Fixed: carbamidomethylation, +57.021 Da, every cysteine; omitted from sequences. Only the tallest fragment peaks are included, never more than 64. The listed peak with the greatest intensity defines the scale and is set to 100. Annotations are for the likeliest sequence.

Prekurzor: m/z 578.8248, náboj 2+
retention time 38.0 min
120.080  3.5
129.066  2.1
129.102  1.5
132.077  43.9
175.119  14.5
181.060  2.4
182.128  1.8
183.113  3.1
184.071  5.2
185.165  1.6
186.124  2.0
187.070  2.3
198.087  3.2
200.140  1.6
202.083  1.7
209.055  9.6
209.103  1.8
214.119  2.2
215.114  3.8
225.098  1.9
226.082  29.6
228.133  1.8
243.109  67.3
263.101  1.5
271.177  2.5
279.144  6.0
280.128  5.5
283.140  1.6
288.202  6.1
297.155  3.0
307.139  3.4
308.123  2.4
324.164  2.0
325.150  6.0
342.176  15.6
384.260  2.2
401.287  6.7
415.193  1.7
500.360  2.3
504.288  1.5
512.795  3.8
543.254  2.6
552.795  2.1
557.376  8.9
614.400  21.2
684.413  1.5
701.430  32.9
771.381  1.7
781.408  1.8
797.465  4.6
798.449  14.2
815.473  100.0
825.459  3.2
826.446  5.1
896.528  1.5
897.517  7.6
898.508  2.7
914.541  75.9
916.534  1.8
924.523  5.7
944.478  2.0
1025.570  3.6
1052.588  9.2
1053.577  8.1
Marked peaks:
175.119: y1
184.071: int(NS-H2O)
186.124: int(VN-CO)
200.140: int(QV-CO)
202.083: int(NS)
214.119: int(VN)
215.114: a2
225.098: b2-H2O
226.082: b2-NH3
228.133: int(QV)
243.109: b2
271.177: y2-NH3
288.202: y2
324.164: b3-H2O
325.150: b3-NH3
342.176: b3
384.260: y3-NH3
401.287: y3
500.360: y4
512.795: y10-H2O++
543.254: b5
557.376: y5
614.400: y6
701.430: y7
797.465: y8-H2O
798.449: y8-NH3
815.473: y8
896.528: y9-H2O
897.517: y9-NH3
914.541: y9
1025.570: y10-NH3
Call: NQVNSGGVLLR
ID confidence: 0.99
Modifications: none; Molecular formula: C48H85N17O16; Theoretical neutral mass: 1155.6360 Da; Error: -0.8 ppm; Cleavages seen: 9 of 10; Taxon: Homo sapiens; Termini: one end was not made by the enzyme; Residues whose order the peaks leave open: N1-Q2

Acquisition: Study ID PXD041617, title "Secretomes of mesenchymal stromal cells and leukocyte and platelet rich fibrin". The sample was taken from Homo sapiens. Sample conditions: material: L-PRF conditioned medium; extract: conditioned medium, 3 kDa ultrafiltration. The peptides result from digestion with trypsin. MS2 spectra: HCD, acquired on LTQ Orbitrap Elite.